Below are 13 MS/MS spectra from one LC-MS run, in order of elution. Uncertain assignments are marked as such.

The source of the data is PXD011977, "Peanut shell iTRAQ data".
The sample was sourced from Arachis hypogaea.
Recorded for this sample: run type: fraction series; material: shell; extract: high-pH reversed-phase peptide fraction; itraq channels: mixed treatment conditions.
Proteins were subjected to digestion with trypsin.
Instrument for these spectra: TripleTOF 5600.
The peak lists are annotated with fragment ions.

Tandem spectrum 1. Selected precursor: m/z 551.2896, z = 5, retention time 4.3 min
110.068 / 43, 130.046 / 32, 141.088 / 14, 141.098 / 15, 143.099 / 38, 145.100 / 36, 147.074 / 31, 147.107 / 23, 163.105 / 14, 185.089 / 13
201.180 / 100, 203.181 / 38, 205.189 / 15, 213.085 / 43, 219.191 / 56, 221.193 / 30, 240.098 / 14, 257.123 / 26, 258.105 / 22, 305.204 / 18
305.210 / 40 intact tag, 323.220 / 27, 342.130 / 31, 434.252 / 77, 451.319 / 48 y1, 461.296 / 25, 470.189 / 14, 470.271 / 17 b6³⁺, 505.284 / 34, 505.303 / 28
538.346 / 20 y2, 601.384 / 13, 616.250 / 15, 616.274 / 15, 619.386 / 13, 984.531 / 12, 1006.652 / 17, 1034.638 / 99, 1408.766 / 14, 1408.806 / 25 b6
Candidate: [+304.2054]-RK[+304.2054]EEEQVM[+15.9949]SNEDDSK[+304.2054], probability 60%

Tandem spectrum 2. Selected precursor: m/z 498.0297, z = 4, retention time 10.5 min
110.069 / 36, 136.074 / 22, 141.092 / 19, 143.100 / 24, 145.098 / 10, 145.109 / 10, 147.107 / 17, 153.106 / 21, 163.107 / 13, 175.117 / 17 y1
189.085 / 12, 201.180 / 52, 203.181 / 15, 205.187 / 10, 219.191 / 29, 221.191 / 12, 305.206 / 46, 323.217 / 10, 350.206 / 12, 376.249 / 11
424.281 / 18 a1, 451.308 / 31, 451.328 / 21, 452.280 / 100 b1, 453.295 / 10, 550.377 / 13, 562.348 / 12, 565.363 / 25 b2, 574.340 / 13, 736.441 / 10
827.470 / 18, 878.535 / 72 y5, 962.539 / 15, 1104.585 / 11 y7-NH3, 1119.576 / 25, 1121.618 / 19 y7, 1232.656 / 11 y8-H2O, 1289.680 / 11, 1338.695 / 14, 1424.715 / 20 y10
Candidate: [+304.2054]-FLSSEQDPSSK[+304.2054]R, probability 90%

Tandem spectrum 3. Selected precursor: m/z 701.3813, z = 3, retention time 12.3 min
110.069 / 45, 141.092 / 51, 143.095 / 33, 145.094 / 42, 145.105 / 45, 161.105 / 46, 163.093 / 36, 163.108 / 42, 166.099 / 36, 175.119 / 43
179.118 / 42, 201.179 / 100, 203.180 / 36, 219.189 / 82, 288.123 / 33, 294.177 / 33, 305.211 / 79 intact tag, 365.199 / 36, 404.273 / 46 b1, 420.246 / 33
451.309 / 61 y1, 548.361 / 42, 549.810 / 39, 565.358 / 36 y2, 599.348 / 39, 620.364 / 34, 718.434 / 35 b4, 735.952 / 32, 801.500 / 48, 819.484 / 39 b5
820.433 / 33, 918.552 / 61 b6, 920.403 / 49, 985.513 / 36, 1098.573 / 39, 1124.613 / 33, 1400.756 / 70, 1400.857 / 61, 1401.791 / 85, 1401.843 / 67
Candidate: [+304.2054]-VLSNTVTADSSSANK[+304.2054], probability 90%

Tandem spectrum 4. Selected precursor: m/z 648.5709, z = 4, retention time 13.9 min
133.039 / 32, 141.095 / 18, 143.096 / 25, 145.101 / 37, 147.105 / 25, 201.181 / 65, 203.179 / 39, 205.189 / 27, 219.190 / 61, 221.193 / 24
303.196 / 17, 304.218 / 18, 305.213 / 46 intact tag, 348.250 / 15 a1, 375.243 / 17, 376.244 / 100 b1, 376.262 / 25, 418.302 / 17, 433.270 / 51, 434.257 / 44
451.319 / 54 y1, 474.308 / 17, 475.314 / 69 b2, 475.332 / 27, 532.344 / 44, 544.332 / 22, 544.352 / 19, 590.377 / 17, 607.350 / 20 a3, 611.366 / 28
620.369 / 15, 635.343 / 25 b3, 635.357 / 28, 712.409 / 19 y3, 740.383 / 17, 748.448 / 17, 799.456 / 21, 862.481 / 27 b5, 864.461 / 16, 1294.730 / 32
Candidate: [+304.2054]-AVC[+57.0215]LNNQDC[+57.0215]ALQTSTC[+57.0215]K[+304.2054], probability 90%
Species: Arachis hypogaea

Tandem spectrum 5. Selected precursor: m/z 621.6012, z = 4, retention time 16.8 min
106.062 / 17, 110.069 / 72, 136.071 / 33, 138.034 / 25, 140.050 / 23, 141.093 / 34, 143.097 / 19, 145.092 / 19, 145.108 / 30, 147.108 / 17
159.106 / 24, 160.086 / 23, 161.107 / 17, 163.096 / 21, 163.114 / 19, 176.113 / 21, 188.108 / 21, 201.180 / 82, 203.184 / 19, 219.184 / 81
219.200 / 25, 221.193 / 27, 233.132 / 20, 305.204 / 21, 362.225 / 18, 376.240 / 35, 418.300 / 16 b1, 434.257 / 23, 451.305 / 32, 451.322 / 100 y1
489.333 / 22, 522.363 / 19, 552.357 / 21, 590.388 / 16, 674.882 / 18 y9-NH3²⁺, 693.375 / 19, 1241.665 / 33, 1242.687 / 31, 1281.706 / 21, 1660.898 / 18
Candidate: [+304.2054]-IEEELVTGLSRVSWEK[+304.2054], probability 60%

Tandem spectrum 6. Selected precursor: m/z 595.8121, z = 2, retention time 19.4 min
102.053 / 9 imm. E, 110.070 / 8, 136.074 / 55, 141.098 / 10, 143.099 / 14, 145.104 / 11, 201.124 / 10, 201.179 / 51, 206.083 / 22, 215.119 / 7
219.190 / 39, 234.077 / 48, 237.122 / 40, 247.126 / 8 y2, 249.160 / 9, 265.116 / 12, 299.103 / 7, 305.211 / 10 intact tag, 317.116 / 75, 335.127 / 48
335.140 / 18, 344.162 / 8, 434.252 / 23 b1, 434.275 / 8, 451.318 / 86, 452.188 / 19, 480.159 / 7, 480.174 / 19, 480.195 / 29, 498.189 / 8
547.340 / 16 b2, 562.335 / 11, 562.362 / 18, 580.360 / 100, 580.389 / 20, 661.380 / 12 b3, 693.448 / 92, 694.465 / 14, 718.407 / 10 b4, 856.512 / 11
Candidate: [+304.2054]-EINGPEDL, probability 90%
Species: Arachis hypogaea

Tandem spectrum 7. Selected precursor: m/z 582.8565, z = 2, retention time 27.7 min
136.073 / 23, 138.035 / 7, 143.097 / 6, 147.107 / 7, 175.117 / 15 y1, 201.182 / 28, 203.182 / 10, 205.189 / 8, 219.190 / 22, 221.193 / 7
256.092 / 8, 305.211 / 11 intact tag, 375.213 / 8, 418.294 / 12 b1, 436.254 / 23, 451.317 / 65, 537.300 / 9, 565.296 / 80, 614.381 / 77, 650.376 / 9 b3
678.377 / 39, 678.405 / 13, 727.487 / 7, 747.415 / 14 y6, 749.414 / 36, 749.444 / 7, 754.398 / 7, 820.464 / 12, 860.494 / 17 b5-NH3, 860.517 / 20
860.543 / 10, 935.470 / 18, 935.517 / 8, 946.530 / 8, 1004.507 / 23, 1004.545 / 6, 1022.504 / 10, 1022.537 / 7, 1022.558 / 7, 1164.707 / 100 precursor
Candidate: [+304.2054]-LTMNILR, probability 90%

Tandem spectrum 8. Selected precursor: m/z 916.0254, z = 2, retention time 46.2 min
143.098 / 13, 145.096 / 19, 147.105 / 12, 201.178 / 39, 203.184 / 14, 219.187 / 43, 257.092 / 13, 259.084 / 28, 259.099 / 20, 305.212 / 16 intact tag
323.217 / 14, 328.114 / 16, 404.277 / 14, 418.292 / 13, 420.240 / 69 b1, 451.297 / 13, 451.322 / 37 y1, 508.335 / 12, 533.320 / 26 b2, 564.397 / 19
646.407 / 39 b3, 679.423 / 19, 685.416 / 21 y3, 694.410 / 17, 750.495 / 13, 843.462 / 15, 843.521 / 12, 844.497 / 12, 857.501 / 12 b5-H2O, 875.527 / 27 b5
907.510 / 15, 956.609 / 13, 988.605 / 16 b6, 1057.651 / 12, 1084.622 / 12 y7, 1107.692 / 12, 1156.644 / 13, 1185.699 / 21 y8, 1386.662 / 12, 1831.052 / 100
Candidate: [+304.2054]-DLLTQLSASFK[+304.2054], probability 99%

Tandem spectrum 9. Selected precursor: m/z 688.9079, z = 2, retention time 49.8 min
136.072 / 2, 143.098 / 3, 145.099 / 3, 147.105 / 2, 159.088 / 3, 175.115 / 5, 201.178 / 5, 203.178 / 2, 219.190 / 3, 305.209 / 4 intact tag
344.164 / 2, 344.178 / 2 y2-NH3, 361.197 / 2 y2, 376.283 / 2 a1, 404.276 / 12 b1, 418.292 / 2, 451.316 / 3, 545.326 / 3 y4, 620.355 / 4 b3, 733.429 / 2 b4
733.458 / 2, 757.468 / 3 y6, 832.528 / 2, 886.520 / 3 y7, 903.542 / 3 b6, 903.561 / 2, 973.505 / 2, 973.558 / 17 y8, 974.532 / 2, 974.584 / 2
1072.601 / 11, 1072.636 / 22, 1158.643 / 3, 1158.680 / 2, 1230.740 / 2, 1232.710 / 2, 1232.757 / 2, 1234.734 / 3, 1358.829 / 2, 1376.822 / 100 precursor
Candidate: [+304.2054]-VSEIVAIWR, probability 99%

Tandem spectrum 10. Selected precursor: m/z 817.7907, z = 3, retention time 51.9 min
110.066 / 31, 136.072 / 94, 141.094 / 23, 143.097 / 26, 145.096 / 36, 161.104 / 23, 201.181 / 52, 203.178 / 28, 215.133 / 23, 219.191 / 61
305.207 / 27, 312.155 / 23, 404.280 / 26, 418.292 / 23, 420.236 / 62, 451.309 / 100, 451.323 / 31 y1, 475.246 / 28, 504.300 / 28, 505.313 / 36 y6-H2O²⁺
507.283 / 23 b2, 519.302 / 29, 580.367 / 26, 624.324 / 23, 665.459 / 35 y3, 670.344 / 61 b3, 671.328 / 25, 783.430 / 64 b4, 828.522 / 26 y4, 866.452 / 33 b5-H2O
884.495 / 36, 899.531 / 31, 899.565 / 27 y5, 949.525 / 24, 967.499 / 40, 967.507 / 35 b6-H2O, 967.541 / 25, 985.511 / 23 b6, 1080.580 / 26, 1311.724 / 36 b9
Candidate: [+304.2054]-DSYITTLNVLQAYTLK[+304.2054], probability 99%

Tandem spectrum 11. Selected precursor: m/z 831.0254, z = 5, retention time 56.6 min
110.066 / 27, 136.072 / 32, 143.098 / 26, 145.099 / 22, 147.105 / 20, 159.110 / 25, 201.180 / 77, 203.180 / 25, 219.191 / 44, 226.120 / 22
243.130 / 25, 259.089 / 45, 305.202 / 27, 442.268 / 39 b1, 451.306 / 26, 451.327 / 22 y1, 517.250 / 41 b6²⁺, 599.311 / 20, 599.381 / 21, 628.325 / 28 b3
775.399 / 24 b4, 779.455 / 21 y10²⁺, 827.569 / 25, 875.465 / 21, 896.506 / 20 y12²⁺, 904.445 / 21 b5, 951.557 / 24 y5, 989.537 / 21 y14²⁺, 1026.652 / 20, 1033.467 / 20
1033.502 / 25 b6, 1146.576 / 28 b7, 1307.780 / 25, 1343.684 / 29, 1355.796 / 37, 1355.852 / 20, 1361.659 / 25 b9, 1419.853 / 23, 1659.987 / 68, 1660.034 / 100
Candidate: [+304.2054]-HGEFEELNTEILGVSVDSVFSHLAWVQTDRK[+304.2054], probability 90%

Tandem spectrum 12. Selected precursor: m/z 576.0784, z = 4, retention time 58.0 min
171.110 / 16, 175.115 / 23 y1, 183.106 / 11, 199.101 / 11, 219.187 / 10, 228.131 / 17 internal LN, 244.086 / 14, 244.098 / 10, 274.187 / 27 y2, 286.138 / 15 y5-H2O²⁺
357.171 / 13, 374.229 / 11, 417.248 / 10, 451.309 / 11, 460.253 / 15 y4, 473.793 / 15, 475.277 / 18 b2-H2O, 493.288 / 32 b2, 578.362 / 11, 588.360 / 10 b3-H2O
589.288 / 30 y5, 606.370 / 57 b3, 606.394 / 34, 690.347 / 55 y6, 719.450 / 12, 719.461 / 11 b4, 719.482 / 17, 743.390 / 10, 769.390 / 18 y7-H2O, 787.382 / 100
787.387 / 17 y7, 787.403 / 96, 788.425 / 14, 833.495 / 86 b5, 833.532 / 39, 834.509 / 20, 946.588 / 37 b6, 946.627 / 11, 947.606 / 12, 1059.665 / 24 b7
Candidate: [+304.2054]-STLLNLLAGDLVPTEGEVR, probability 99%

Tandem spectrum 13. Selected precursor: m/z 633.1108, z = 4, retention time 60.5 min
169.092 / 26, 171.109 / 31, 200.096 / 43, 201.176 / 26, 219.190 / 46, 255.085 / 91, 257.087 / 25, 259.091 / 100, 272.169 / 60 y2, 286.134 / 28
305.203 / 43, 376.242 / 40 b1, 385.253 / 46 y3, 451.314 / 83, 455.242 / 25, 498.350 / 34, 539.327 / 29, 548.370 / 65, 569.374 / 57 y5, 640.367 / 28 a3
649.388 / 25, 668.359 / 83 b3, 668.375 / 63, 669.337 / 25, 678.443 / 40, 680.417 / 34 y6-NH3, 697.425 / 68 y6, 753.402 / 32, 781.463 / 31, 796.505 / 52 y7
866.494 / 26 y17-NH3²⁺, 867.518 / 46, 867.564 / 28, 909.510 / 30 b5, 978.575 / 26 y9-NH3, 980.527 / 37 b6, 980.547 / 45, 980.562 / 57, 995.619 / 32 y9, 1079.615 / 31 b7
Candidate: [+304.2054]-AYELQAVVGLDAQAVQAILPR, probability 99%
Species: Arachis hypogaea